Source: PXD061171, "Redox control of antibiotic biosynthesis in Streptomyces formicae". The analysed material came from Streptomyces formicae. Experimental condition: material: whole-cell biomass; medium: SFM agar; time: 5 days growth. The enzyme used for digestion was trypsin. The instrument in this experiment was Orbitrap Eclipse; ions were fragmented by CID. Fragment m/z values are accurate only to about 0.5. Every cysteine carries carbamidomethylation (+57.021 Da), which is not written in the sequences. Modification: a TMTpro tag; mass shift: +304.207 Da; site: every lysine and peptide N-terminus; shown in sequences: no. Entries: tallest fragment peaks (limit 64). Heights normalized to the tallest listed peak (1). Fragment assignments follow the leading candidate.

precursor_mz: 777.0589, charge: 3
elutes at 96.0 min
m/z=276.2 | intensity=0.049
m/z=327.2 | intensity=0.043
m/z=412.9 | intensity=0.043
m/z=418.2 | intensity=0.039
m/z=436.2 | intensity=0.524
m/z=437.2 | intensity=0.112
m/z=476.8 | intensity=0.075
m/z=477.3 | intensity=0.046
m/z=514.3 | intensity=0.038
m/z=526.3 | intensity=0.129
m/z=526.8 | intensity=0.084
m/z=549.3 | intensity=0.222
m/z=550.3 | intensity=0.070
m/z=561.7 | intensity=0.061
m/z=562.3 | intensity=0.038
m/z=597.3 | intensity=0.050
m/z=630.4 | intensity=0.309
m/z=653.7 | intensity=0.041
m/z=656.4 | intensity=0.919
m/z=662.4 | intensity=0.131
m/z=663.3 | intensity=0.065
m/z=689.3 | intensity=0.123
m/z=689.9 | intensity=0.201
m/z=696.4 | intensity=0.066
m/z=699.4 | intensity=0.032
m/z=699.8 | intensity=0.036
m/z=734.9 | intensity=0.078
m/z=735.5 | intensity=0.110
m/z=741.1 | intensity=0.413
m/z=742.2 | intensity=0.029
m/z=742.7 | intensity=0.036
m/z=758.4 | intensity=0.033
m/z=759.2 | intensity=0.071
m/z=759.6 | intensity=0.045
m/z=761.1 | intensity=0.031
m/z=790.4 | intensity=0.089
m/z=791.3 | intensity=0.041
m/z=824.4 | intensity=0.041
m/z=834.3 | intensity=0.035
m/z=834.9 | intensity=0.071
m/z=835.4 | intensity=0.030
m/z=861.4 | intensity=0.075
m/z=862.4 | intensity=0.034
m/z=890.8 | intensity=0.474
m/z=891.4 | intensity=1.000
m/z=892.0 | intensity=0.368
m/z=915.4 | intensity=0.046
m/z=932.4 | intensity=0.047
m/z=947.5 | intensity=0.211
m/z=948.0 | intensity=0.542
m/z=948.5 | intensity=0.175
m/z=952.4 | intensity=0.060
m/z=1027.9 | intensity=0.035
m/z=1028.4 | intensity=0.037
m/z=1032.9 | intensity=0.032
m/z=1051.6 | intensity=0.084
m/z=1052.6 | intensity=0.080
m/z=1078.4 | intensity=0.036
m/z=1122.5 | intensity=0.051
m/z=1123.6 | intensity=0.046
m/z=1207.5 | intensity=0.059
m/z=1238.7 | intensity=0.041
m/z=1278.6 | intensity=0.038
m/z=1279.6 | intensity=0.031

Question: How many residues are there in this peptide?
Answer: It contains 17 residues.

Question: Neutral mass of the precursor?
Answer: Subtract 1.00728 from the m/z and multiply the result by 3: 2328.155 Da.

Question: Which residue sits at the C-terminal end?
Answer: Arginine (R)

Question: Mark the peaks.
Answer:
276.2: y2
436.2: y3
549.3: y4
662.4: y5
790.4: y6
861.4: y7
932.4: y8
1207.5: y10
1278.6: y11
689.3: y12²⁺
597.3: b2
696.4: b3
824.4: b4
952.4: b5
1051.6: b6
526.3: b6²⁺
699.4: b9²⁺
734.9: b10²⁺
891.4: b13²⁺
947.5: b14²⁺
418.2: y3-H2O
437.2: y3 13C
550.3: y4 13C
663.3: y5 13C
791.3: y6 13C
862.4: y7 13C
1279.6: y11 13C

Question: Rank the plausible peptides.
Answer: YEVQQVADCAAQLLCTR
Estimated confidence: firm, 99%